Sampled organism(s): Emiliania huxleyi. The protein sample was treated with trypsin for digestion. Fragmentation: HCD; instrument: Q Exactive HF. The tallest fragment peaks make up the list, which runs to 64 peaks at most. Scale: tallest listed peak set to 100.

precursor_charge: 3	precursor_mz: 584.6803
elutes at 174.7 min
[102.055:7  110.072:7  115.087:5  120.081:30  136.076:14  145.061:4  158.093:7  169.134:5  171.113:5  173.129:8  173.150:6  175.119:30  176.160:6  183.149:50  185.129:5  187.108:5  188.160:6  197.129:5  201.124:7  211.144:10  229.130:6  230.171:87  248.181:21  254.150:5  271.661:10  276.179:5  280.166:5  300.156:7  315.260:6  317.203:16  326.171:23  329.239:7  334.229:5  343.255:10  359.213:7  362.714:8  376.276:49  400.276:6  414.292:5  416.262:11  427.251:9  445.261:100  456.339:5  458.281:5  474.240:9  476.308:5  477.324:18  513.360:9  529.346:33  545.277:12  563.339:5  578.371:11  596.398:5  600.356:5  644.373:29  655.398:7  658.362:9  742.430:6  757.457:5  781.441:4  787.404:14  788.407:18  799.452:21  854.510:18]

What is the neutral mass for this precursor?
1751.019 Da, which is the difference m/z − 1.00728 multiplied by 3.

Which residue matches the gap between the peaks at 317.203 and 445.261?
The interval measures 128.058 and matches glutamine (Q), residue mass 128.059.

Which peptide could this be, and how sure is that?
(tmt)-SQPLSGVPIDIAVAR
Match probability: 99%

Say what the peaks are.
y1-NH3 at 158.093 | y1 at 175.119 | y2-NH3 at 229.130 | intact tag at 230.171 | internal-GVP at 254.150 | internal-DIA at 300.156 | b1 at 317.203 | internal-PID at 326.171 | y4 at 416.262 | b2-H2O at 427.251 | b2 at 445.261 | y5 at 529.346 | y6 at 644.373 | b4 at 655.398 | b5 at 742.430 | y7 at 757.457 | b6-H2O at 781.441 | b6 at 799.452 | y8 at 854.510

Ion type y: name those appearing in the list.
y1, y4, y5, y6, y7 and y8.

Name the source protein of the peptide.
inorganic diphosphatase (EMIHUDRAFT_415968, R1E732), residues 17 to 31; number of other genes with the same peptide: 1.

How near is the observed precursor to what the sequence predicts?
m/z (calc) = 584.6788; error = +2.6 ppm.